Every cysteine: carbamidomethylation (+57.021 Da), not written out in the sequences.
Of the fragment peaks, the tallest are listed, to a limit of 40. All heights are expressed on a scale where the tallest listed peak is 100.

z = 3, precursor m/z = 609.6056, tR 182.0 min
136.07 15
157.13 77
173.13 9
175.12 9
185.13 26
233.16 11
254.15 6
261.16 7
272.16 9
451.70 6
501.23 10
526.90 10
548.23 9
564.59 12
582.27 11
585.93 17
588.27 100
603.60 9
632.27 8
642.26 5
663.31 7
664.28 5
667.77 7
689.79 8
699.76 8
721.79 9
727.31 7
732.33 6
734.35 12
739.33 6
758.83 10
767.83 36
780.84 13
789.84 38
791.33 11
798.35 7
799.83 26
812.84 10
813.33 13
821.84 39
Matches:
1. ALSIDAGTYVAGFSNM(ox)R, carrying a calcium ion in place of two protons (+37.947 Da) at an undetermined site (40%)
Precursor neutral mass: 1825.795 Da
Interpreted peaks:
ion	m/z
Y immonium	136.07
a2	157.13
y1	175.12
b2	185.13
b3-H2O	254.15
b3	272.16
y15³⁺	548.23
y16³⁺	585.93
prec-CH4SO³⁺	588.27
prec-H2O³⁺	603.60
y13-CH4SO²⁺	689.79
y13²⁺	721.79
y6	727.31
y7-CH4SO	734.35
y15-CH4SO²⁺	789.84
y7	798.35
y15-H2O²⁺	812.84
y15-NH3²⁺	813.33
y15²⁺	821.84

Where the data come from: Conditions of this sample: organism: Synechococcus; treatment: cyanophage infection. The proteins were cleaved with trypsin. The measurements used Q Exactive as the mass spectrometer and HCD for fragmentation.